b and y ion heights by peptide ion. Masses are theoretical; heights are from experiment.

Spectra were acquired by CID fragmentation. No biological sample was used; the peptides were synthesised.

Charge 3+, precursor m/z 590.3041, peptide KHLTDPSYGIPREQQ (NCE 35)
peak_mz: 266.161 | h: 4 | id: b2
peak_mz: 275.135 | h: 4 | id: y2
peak_mz: 298.164 | h: 3 | id: b5++
peak_mz: 329.169 | h: 178 | id: y5++
peak_mz: 346.690 | h: 1 | id: b6++
peak_mz: 379.245 | h: 6 | id: b3
peak_mz: 385.711 | h: 18 | id: y6++
peak_mz: 390.206 | h: 16 | id: b7++
peak_mz: 404.178 | h: 7 | id: y3
peak_mz: 414.222 | h: 20 | id: y7++
peak_mz: 471.738 | h: 70 | id: b8++
peak_mz: 480.293 | h: 11 | id: b4
peak_mz: 495.754 | h: 30 | id: y8++
peak_mz: 500.248 | h: 139 | id: b9++
peak_mz: 539.270 | h: 16 | id: y9++
peak_mz: 556.790 | h: 999 | id: b10++
peak_mz: 560.279 | h: 25 | id: y4
peak_mz: 595.320 | h: 14 | id: b5
peak_mz: 605.317 | h: 8 | id: b11++
peak_mz: 645.310 | h: 6 | id: y11++
peak_mz: 657.331 | h: 980 | id: y5
peak_mz: 683.367 | h: 13 | id: b12++
peak_mz: 692.373 | h: 3 | id: b6
peak_mz: 695.833 | h: 21 | id: y12++
peak_mz: 747.889 | h: 23 | id: b13++
peak_mz: 752.376 | h: 12 | id: y13++
peak_mz: 770.416 | h: 24 | id: y6
peak_mz: 779.405 | h: 20 | id: b7
peak_mz: 811.918 | h: 229 | id: b14++
peak_mz: 820.905 | h: 46 | id: y14++
peak_mz: 827.437 | h: 65 | id: y7
peak_mz: 942.468 | h: 22 | id: b8
peak_mz: 990.500 | h: 10 | id: y8
peak_mz: 999.489 | h: 62 | id: b9
peak_mz: 1077.532 | h: 1 | id: y9
peak_mz: 1112.573 | h: 65 | id: b10
peak_mz: 1174.585 | h: 1 | id: y10
peak_mz: 1289.612 | h: 1 | id: y11
peak_mz: 1390.660 | h: 1 | id: y12

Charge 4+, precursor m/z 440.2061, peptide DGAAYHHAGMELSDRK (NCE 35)
peak_mz: 140.085 | h: 5 | id: y3+++
peak_mz: 147.113 | h: 33 | id: y1
peak_mz: 152.111 | h: 36 | id: y2++
peak_mz: 169.096 | h: 25 | id: y4+++
peak_mz: 173.056 | h: 132 | id: b2
peak_mz: 206.790 | h: 14 | id: y5+++
peak_mz: 244.093 | h: 92 | id: b3
peak_mz: 251.442 | h: 6 | id: b7+++
peak_mz: 253.140 | h: 37 | id: y4++
peak_mz: 275.121 | h: 15 | id: b8+++
peak_mz: 294.128 | h: 12 | id: b9+++
peak_mz: 303.214 | h: 37 | id: y2
peak_mz: 308.130 | h: 7 | id: b6++
peak_mz: 309.682 | h: 126 | id: y5++
peak_mz: 315.130 | h: 32 | id: b4
peak_mz: 336.171 | h: 12 | id: y9+++
peak_mz: 374.203 | h: 44 | id: y6++
peak_mz: 376.659 | h: 103 | id: b7++
peak_mz: 381.857 | h: 59 | id: y10+++
peak_mz: 412.178 | h: 254 | id: b8++
peak_mz: 418.241 | h: 119 | id: y3
peak_mz: 418.517 | h: 119 | id: b12+++
peak_mz: 427.544 | h: 199 | id: y11+++
peak_mz: 447.528 | h: 11 | id: b13+++
peak_mz: 468.234 | h: 46 | id: y8++
peak_mz: 478.193 | h: 20 | id: b5
peak_mz: 481.898 | h: 387 | id: y12+++
peak_mz: 485.870 | h: 6 | id: b14+++
peak_mz: 503.753 | h: 54 | id: y9++
peak_mz: 505.577 | h: 999 | id: y13+++
peak_mz: 506.209 | h: 222 | id: b10++
peak_mz: 529.256 | h: 626 | id: y14+++
peak_mz: 548.263 | h: 173 | id: y15+++
peak_mz: 570.730 | h: 67 | id: b11++
peak_mz: 572.282 | h: 129 | id: y10++
peak_mz: 615.252 | h: 21 | id: b6
peak_mz: 618.357 | h: 87 | id: y5
peak_mz: 627.272 | h: 61 | id: b12++
peak_mz: 640.812 | h: 13 | id: y11++
peak_mz: 722.344 | h: 37 | id: y12++
peak_mz: 728.302 | h: 27 | id: b14++
peak_mz: 747.400 | h: 5 | id: y6
peak_mz: 752.311 | h: 16 | id: b7
peak_mz: 793.381 | h: 11 | id: y14++
peak_mz: 806.352 | h: 2 | id: b15++
peak_mz: 821.891 | h: 1 | id: y15++
peak_mz: 823.348 | h: 3 | id: b8
peak_mz: 878.440 | h: 2 | id: y7
peak_mz: 880.370 | h: 1 | id: b9
peak_mz: 935.461 | h: 1 | id: y8
peak_mz: 1011.410 | h: 1 | id: b10

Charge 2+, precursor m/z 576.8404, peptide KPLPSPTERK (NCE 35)
peak_mz: 226.155 | h: 143 | id: b2
peak_mz: 262.166 | h: 83 | id: b5++
peak_mz: 303.214 | h: 95 | id: y2
peak_mz: 315.682 | h: 41 | id: y5++
peak_mz: 339.239 | h: 207 | id: b3
peak_mz: 359.198 | h: 58 | id: y6++
peak_mz: 361.216 | h: 25 | id: b7++
peak_mz: 407.725 | h: 286 | id: y7++
peak_mz: 425.737 | h: 80 | id: b8++
peak_mz: 432.257 | h: 133 | id: y3
peak_mz: 436.292 | h: 60 | id: b4
peak_mz: 464.267 | h: 221 | id: y8++
peak_mz: 503.788 | h: 364 | id: b9++
peak_mz: 512.793 | h: 999 | id: y9++
peak_mz: 523.324 | h: 307 | id: b5
peak_mz: 533.304 | h: 231 | id: y4
peak_mz: 620.377 | h: 47 | id: b6
peak_mz: 630.357 | h: 175 | id: y5
peak_mz: 717.389 | h: 103 | id: y6
peak_mz: 721.424 | h: 34 | id: b7
peak_mz: 814.442 | h: 887 | id: y7
peak_mz: 850.467 | h: 95 | id: b8
peak_mz: 927.526 | h: 233 | id: y8
peak_mz: 1006.568 | h: 144 | id: b9
peak_mz: 1024.579 | h: 238 | id: y9

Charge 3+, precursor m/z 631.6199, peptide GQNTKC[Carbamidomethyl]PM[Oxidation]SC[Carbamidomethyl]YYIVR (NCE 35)
peak_mz: 186.087 | h: 43 | id: b2
peak_mz: 194.139 | h: 1 | id: y3++
peak_mz: 265.140 | h: 9 | id: b5++
peak_mz: 274.187 | h: 34 | id: y2
peak_mz: 275.671 | h: 10 | id: y4++
peak_mz: 300.130 | h: 23 | id: b3
peak_mz: 345.155 | h: 8 | id: b6++
peak_mz: 357.203 | h: 10 | id: y5++
peak_mz: 387.271 | h: 46 | id: y3
peak_mz: 393.682 | h: 13 | id: b7++
peak_mz: 401.178 | h: 48 | id: b4
peak_mz: 437.218 | h: 18 | id: y6++
peak_mz: 467.199 | h: 31 | id: b8++
peak_mz: 480.734 | h: 32 | id: y7++
peak_mz: 510.716 | h: 21 | id: b9++
peak_mz: 529.273 | h: 36 | id: b5
peak_mz: 550.335 | h: 120 | id: y4
peak_mz: 554.252 | h: 11 | id: y8++
peak_mz: 590.731 | h: 43 | id: b10++
peak_mz: 602.778 | h: 104 | id: y9++
peak_mz: 672.263 | h: 35 | id: b11++
peak_mz: 689.304 | h: 55 | id: b6
peak_mz: 713.398 | h: 96 | id: y5
peak_mz: 746.841 | h: 217 | id: y11++
peak_mz: 753.794 | h: 19 | id: b12++
peak_mz: 786.356 | h: 12 | id: b7
peak_mz: 797.365 | h: 223 | id: y12++
peak_mz: 810.336 | h: 17 | id: b13++
peak_mz: 854.386 | h: 999 | id: y13++
peak_mz: 859.870 | h: 16 | id: b14++
peak_mz: 873.429 | h: 50 | id: y6
peak_mz: 918.416 | h: 1 | id: y14++
peak_mz: 933.392 | h: 20 | id: b8
peak_mz: 960.461 | h: 79 | id: y7
peak_mz: 1020.424 | h: 11 | id: b9
peak_mz: 1107.496 | h: 3 | id: y8
peak_mz: 1180.454 | h: 1 | id: b10
peak_mz: 1204.549 | h: 2 | id: y9
peak_mz: 1364.580 | h: 4 | id: y10
peak_mz: 1492.675 | h: 1 | id: y11

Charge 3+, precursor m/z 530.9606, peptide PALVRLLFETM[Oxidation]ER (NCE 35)
peak_mz: 169.097 | h: 46 | id: b2
peak_mz: 175.119 | h: 18 | id: y1
peak_mz: 226.102 | h: 2 | id: y3++
peak_mz: 269.179 | h: 27 | id: b5++
peak_mz: 276.626 | h: 8 | id: y4++
peak_mz: 282.181 | h: 25 | id: b3
peak_mz: 304.162 | h: 12 | id: y2
peak_mz: 325.721 | h: 31 | id: b6++
peak_mz: 341.147 | h: 4 | id: y5++
peak_mz: 381.250 | h: 9 | id: b4
peak_mz: 382.263 | h: 54 | id: b7++
peak_mz: 414.681 | h: 18 | id: y6++
peak_mz: 451.197 | h: 19 | id: y3
peak_mz: 455.797 | h: 15 | id: b8++
peak_mz: 471.223 | h: 12 | id: y7++
peak_mz: 520.319 | h: 69 | id: b9++
peak_mz: 537.351 | h: 12 | id: b5
peak_mz: 552.245 | h: 69 | id: y4
peak_mz: 570.842 | h: 9 | id: b10++
peak_mz: 605.816 | h: 27 | id: y9++
peak_mz: 644.360 | h: 10 | id: b11++
peak_mz: 650.435 | h: 27 | id: b6
peak_mz: 655.350 | h: 128 | id: y10++
peak_mz: 681.287 | h: 81 | id: y5
peak_mz: 708.881 | h: 12 | id: b12++
peak_mz: 711.892 | h: 999 | id: y11++
peak_mz: 747.411 | h: 566 | id: y12++
peak_mz: 763.519 | h: 47 | id: b7
peak_mz: 828.356 | h: 75 | id: y6
peak_mz: 910.587 | h: 11 | id: b8
peak_mz: 941.440 | h: 4 | id: y7
peak_mz: 1039.630 | h: 6 | id: b9
peak_mz: 1054.524 | h: 4 | id: y8
peak_mz: 1140.678 | h: 2 | id: b10

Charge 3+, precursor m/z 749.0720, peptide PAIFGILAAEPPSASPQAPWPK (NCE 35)
peak_mz: 244.166 | h: 10 | id: y2
peak_mz: 264.152 | h: 1 | id: y4++
peak_mz: 282.181 | h: 9 | id: b3
peak_mz: 363.700 | h: 1 | id: y6++
peak_mz: 412.227 | h: 38 | id: y7++
peak_mz: 429.250 | h: 5 | id: b4
peak_mz: 430.245 | h: 5 | id: y3
peak_mz: 455.743 | h: 19 | id: y8++
peak_mz: 486.271 | h: 10 | id: b5
peak_mz: 491.261 | h: 3 | id: y9++
peak_mz: 527.298 | h: 36 | id: y4
peak_mz: 583.304 | h: 23 | id: y11++
peak_mz: 598.335 | h: 17 | id: y5
peak_mz: 599.355 | h: 124 | id: b6
peak_mz: 631.830 | h: 999 | id: y12++
peak_mz: 696.351 | h: 45 | id: y13++
peak_mz: 712.439 | h: 82 | id: b7
peak_mz: 726.393 | h: 28 | id: y6
peak_mz: 731.870 | h: 97 | id: y14++
peak_mz: 767.388 | h: 50 | id: y15++
peak_mz: 783.476 | h: 59 | id: b8
peak_mz: 823.446 | h: 171 | id: y7
peak_mz: 823.930 | h: 171 | id: y16++
peak_mz: 854.513 | h: 79 | id: b9
peak_mz: 908.983 | h: 14 | id: y18++
peak_mz: 910.478 | h: 68 | id: y8
peak_mz: 981.515 | h: 22 | id: y9
peak_mz: 982.517 | h: 20 | id: y19++
peak_mz: 983.556 | h: 494 | id: b10
peak_mz: 1039.059 | h: 7 | id: y20++
peak_mz: 1068.547 | h: 6 | id: y10
peak_mz: 1074.578 | h: 3 | id: y21++
peak_mz: 1080.609 | h: 13 | id: b11
peak_mz: 1165.600 | h: 30 | id: y11
peak_mz: 1262.653 | h: 57 | id: y12
peak_mz: 1264.694 | h: 4 | id: b13
peak_mz: 1335.731 | h: 7 | id: b14
peak_mz: 1391.695 | h: 3 | id: y13
peak_mz: 1422.763 | h: 14 | id: b15
peak_mz: 1462.733 | h: 1 | id: y14
peak_mz: 1519.816 | h: 1 | id: b16
peak_mz: 1533.770 | h: 1 | id: y15
peak_mz: 1646.854 | h: 1 | id: y16
peak_mz: 1647.874 | h: 1 | id: b17
peak_mz: 1718.911 | h: 3 | id: b18

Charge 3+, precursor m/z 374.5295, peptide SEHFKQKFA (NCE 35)
peak_mz: 183.113 | h: 1 | id: y3++
peak_mz: 217.082 | h: 160 | id: b2
peak_mz: 237.123 | h: 98 | id: y2
peak_mz: 247.142 | h: 29 | id: y4++
peak_mz: 251.108 | h: 3 | id: b4++
peak_mz: 311.190 | h: 71 | id: y5++
peak_mz: 315.156 | h: 109 | id: b5++
peak_mz: 354.141 | h: 109 | id: b3
peak_mz: 365.218 | h: 70 | id: y3
peak_mz: 379.185 | h: 1 | id: b6++
peak_mz: 384.724 | h: 232 | id: y6++
peak_mz: 443.233 | h: 164 | id: b7++
peak_mz: 453.253 | h: 999 | id: y7++
peak_mz: 493.277 | h: 105 | id: y4
peak_mz: 501.209 | h: 54 | id: b4
peak_mz: 516.767 | h: 268 | id: b8++
peak_mz: 517.775 | h: 214 | id: y8++
peak_mz: 621.372 | h: 31 | id: y5
peak_mz: 629.304 | h: 26 | id: b5
peak_mz: 757.363 | h: 6 | id: b6
peak_mz: 768.440 | h: 21 | id: y6
peak_mz: 885.458 | h: 2 | id: b7
peak_mz: 905.499 | h: 2 | id: y7

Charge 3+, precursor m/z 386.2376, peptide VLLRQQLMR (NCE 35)
peak_mz: 153.583 | h: 1 | id: y2++
peak_mz: 175.119 | h: 12 | id: y1
peak_mz: 210.125 | h: 1 | id: y3++
peak_mz: 213.160 | h: 93 | id: b2
peak_mz: 241.676 | h: 9 | id: b4++
peak_mz: 274.155 | h: 3 | id: y4++
peak_mz: 305.705 | h: 16 | id: b5++
peak_mz: 306.159 | h: 16 | id: y2
peak_mz: 326.244 | h: 6 | id: b3
peak_mz: 338.184 | h: 3 | id: y5++
peak_mz: 369.735 | h: 12 | id: b6++
peak_mz: 416.235 | h: 33 | id: y6++
peak_mz: 419.243 | h: 14 | id: y3
peak_mz: 426.277 | h: 10 | id: b7++
peak_mz: 472.777 | h: 999 | id: y7++
peak_mz: 482.345 | h: 2 | id: b4
peak_mz: 491.797 | h: 3 | id: b8++
peak_mz: 529.319 | h: 143 | id: y8++
peak_mz: 547.302 | h: 4 | id: y4
peak_mz: 610.404 | h: 1 | id: b5
peak_mz: 675.361 | h: 7 | id: y5
peak_mz: 738.462 | h: 1 | id: b6
peak_mz: 831.462 | h: 1 | id: y6

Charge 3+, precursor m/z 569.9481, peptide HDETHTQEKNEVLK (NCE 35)
peak_mz: 242.095 | h: 31 | id: b4++
peak_mz: 253.093 | h: 226 | id: b2
peak_mz: 260.197 | h: 138 | id: y2
peak_mz: 301.679 | h: 27 | id: y5++
peak_mz: 310.625 | h: 76 | id: b5++
peak_mz: 359.265 | h: 159 | id: y3
peak_mz: 361.149 | h: 85 | id: b6++
peak_mz: 382.136 | h: 147 | id: b3
peak_mz: 425.178 | h: 158 | id: b7++
peak_mz: 430.248 | h: 22 | id: y7++
peak_mz: 483.183 | h: 146 | id: b4
peak_mz: 488.308 | h: 22 | id: y4
peak_mz: 489.699 | h: 238 | id: b8++
peak_mz: 494.277 | h: 65 | id: y8++
peak_mz: 544.801 | h: 722 | id: y9++
peak_mz: 553.747 | h: 197 | id: b9++
peak_mz: 602.351 | h: 253 | id: y5
peak_mz: 610.768 | h: 49 | id: b10++
peak_mz: 613.330 | h: 109 | id: y10++
peak_mz: 620.242 | h: 180 | id: b5
peak_mz: 663.854 | h: 251 | id: y11++
peak_mz: 675.289 | h: 252 | id: b11++
peak_mz: 721.290 | h: 107 | id: b6
peak_mz: 724.824 | h: 356 | id: b12++
peak_mz: 728.376 | h: 402 | id: y12++
peak_mz: 730.446 | h: 256 | id: y6
peak_mz: 781.366 | h: 817 | id: b13++
peak_mz: 785.889 | h: 999 | id: y13++
peak_mz: 849.349 | h: 19 | id: b7
peak_mz: 859.488 | h: 205 | id: y7
peak_mz: 978.391 | h: 87 | id: b8
peak_mz: 987.547 | h: 90 | id: y8
peak_mz: 1088.595 | h: 45 | id: y9
peak_mz: 1106.486 | h: 19 | id: b9

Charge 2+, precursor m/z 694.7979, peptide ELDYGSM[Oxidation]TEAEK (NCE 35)
peak_mz: 243.134 | h: 27 | id: b2
peak_mz: 276.155 | h: 38 | id: y2
peak_mz: 347.193 | h: 118 | id: y3
peak_mz: 358.161 | h: 54 | id: b3
peak_mz: 362.663 | h: 1 | id: y6++
peak_mz: 406.179 | h: 4 | id: y7++
peak_mz: 434.689 | h: 5 | id: y8++
peak_mz: 476.235 | h: 114 | id: y4
peak_mz: 516.221 | h: 289 | id: y9++
peak_mz: 521.224 | h: 49 | id: b4
peak_mz: 573.735 | h: 180 | id: y10++
peak_mz: 577.283 | h: 164 | id: y5
peak_mz: 578.246 | h: 75 | id: b5
peak_mz: 630.277 | h: 24 | id: y11++
peak_mz: 665.278 | h: 17 | id: b6
peak_mz: 724.318 | h: 134 | id: y6
peak_mz: 811.350 | h: 262 | id: y7
peak_mz: 812.313 | h: 113 | id: b7
peak_mz: 868.372 | h: 999 | id: y8
peak_mz: 913.361 | h: 18 | id: b8
peak_mz: 1031.435 | h: 221 | id: y9
peak_mz: 1042.403 | h: 39 | id: b9
peak_mz: 1113.440 | h: 22 | id: b10
peak_mz: 1146.462 | h: 209 | id: y10
peak_mz: 1242.483 | h: 42 | id: b11
peak_mz: 1259.546 | h: 1 | id: y11

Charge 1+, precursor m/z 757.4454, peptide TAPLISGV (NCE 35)
peak_mz: 262.140 | h: 1 | id: y3
peak_mz: 270.145 | h: 8 | id: b3
peak_mz: 375.224 | h: 34 | id: y4
peak_mz: 383.229 | h: 72 | id: b4
peak_mz: 488.308 | h: 1 | id: y5
peak_mz: 496.313 | h: 262 | id: b5
peak_mz: 583.345 | h: 141 | id: b6
peak_mz: 585.361 | h: 999 | id: y6
peak_mz: 640.366 | h: 82 | id: b7
peak_mz: 656.398 | h: 4 | id: y7

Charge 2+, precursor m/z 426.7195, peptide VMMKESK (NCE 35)
peak_mz: 147.113 | h: 49 | id: y1
peak_mz: 231.116 | h: 181 | id: b2
peak_mz: 234.145 | h: 399 | id: y2
peak_mz: 246.145 | h: 5 | id: y4++
peak_mz: 310.151 | h: 6 | id: b5++
peak_mz: 311.665 | h: 45 | id: y5++
peak_mz: 353.667 | h: 18 | id: b6++
peak_mz: 362.157 | h: 40 | id: b3
peak_mz: 363.187 | h: 56 | id: y3
peak_mz: 377.185 | h: 295 | id: y6++
peak_mz: 490.252 | h: 90 | id: b4
peak_mz: 491.282 | h: 145 | id: y4
peak_mz: 619.294 | h: 422 | id: b5
peak_mz: 622.323 | h: 999 | id: y5
peak_mz: 706.326 | h: 60 | id: b6
peak_mz: 753.363 | h: 154 | id: y6